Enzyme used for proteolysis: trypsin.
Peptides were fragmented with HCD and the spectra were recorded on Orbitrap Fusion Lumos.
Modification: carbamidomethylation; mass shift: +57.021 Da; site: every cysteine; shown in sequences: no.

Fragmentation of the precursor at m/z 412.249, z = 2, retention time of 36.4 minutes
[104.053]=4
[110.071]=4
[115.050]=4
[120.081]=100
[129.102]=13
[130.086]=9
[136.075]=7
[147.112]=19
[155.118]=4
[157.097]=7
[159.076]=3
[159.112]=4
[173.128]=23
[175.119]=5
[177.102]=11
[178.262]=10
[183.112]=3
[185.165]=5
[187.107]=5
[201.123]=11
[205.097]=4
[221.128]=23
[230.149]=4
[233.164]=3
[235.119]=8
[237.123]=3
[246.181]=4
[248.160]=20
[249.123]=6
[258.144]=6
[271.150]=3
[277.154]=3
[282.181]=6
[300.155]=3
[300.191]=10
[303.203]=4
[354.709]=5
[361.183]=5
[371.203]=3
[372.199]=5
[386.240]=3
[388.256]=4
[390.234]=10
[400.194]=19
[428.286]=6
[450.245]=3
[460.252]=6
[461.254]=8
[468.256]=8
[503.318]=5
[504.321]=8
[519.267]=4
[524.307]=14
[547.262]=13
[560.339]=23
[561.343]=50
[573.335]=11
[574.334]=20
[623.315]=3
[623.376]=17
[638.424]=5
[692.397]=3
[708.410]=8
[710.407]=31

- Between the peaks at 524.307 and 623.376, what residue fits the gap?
  Observed difference: 99.069. Matching residue: valine (V). Residue mass: 99.068.

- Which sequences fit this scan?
  LSVLYTK
How sure: 99%
Competing matches: none close

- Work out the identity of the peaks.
  y6: 710.407
a2: 173.128
y2: 248.160
y1: 147.112
y5: 623.376
y4: 524.307
y1-H2O: 129.102
b2: 201.123
b3: 300.191
y1-NH3: 130.086
immonium Y: 136.075
b3-H2O: 282.181
y2-H2O: 230.149
y6-H2O: 692.397
b2-H2O: 183.112
Probable second peptide in the scan: GGFGLSGVK [z=2] - b2 115.050, y2 246.181, y3 303.203, y4 390.234, y5 503.318, y6 560.339